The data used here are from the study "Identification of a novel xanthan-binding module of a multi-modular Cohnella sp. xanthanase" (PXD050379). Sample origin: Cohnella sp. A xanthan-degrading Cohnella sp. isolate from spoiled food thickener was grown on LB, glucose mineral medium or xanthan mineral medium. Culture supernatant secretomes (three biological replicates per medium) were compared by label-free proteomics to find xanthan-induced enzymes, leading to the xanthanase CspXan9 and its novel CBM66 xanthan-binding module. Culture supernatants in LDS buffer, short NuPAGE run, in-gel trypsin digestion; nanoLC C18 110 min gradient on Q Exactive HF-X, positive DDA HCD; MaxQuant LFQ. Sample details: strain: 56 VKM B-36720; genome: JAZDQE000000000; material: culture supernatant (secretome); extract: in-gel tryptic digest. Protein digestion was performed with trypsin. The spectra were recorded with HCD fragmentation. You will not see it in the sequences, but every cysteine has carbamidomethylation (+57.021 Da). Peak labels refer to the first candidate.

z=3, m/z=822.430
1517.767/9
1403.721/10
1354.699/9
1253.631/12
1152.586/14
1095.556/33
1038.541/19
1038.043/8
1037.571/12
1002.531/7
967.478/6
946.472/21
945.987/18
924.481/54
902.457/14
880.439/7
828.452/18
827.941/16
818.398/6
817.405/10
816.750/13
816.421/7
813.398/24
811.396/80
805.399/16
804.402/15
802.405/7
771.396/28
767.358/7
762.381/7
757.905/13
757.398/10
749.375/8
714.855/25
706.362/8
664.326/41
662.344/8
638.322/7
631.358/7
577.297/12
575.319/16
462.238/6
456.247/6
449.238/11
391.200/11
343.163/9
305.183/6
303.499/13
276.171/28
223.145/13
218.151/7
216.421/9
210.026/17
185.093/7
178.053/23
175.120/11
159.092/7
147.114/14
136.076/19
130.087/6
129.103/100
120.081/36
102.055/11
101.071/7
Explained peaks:
147.114,y1 +K
218.151,y2 +A
305.183,y3 +S
449.238,y5 +GS
577.297,y6 +Q
664.326,y7 +S
811.396,y8 +F
924.481,y9 +L
1037.571,y10 +I
1152.586,y11 +D
1253.631,y12 +T
1354.699,y13 +T
1517.767,y14 +Y
902.457,y17 2+ +GTK
945.987,y18 2+ +S
1002.531,y19 2+ +L
1038.043,y20 2+ +A
1095.556,y21 2+ +D
276.171,b2 +FK
391.200,b3 +D
462.238,b4 +A
575.319,b5 +L
662.344,b6 +S
714.855,b13 2+
771.396,b14 2+ +I
827.941,b15 2+ +L
129.103,y1-H2O
130.087,y1-NH3
802.405,b8-H2O
762.381,b14-H2O 2+
816.421,precursor-H2O 3+
816.750,precursor-NH3 3+
101.071,Q immonium
120.081,F immonium
136.076,Y immonium
1038.541,y20 2+ M+1
Proposed sequence: FKDALSGTKYTTDILFSQGSSAK
P(correct): 0.99
Mods: none
Bonds covered: 18 of 22
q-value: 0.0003
Protein: Sugar ABC transporter substrate-binding protein (chvE, A0ABT6TLF7)
Position in protein: 54-76
Observed mass: 2464.268 Da
Order taken from the database: F1-K2, G7-K9, G19-S20